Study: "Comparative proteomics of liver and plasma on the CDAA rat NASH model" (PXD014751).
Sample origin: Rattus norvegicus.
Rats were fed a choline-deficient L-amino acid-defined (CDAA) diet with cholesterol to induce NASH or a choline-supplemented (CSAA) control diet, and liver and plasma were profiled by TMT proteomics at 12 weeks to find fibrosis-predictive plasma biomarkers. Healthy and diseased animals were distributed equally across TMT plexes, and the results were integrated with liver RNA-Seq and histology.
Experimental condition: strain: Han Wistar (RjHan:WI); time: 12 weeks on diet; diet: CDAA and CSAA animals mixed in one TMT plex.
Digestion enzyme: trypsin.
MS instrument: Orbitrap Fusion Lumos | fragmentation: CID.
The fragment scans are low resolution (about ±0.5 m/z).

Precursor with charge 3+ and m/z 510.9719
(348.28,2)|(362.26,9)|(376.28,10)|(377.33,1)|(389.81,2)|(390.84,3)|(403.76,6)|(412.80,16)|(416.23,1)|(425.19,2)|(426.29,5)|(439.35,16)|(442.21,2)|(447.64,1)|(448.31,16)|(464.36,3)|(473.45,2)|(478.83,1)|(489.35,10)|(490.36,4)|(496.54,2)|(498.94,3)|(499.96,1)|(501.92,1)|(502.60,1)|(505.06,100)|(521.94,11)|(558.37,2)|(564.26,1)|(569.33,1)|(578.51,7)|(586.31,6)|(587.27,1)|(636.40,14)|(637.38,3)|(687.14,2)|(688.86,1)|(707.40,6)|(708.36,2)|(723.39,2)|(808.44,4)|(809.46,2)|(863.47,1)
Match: [TMT6plex]-GEGIHTAFLK[TMT6plex] (0.99)
Modifications: a TMT 6/10/11-plex tag on the N-terminus and a TMT 6/10/11-plex tag on K10 | Formula: C65[13C]8H117N15[15N]2O18 | Precursor error: -2.1 ppm | Cleavages seen: 6 of 9 | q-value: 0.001 | Species: Rattus norvegicus | Neutral mass: 1529.894 Da | Specificity: one end was not made by the enzyme | Residues the ladder does not order: G1-I4
Ion assignments:
362.26  b5++
376.28  y1
377.33  y1 isotope
403.76  b6-H2O++
412.80  b6++
439.35  b7-H2O++
448.31  b7++
464.36  y6-H2O++
489.35  y2
490.36  y2 isotope
505.06  precursor-H2O+++
521.94  b8++
578.51  b9++
586.31  b4
587.27  b4 isotope
636.40  y3
637.38  y3 isotope
707.40  y4
708.36  y4 isotope
808.44  y5
809.46  y5 isotope